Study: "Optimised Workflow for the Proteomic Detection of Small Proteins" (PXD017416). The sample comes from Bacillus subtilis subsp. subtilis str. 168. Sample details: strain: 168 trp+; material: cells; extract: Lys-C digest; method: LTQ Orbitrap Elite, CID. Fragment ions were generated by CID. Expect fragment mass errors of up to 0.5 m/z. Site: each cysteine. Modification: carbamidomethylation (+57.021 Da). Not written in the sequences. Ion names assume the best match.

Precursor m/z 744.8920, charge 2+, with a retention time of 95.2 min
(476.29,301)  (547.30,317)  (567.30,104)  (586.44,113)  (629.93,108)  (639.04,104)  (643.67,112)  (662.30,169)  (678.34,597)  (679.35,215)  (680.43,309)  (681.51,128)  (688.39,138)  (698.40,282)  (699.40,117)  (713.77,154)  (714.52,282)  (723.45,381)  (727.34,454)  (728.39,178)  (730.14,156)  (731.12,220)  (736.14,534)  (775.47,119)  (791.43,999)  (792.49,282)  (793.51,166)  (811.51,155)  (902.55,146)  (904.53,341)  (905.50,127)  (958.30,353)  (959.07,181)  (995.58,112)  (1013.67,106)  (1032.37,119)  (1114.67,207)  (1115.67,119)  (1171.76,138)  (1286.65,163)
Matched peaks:
476.29  y6
547.30  y7
678.34  y8
791.43  y9
904.53  y10
1114.67  y12
1171.76  y13
586.44  y13++
1286.65  y14
698.40  b7
811.51  b8
1013.67  b10
567.30  b6-H2O
680.43  b7-H2O
995.58  b10-H2O
736.14  parent-H2O++
679.35  y8 isotope
681.51  b7-H2O isotope
699.40  b7 isotope
792.49  y9 isotope
905.50  y10 isotope
1115.67  y12 isotope
Best match: TTDGPLLLMAGAGSGK
Posterior probability: 0.99
Chemical formula: C63H109N17O22S
Calculated monoisotopic mass: 1487.7654 Da
Precursor mass error: +2.7 ppm
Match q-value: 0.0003
Protein match: ATP-dependent DNA helicase PcrA (pcrA, O34580)
Residues: 22-37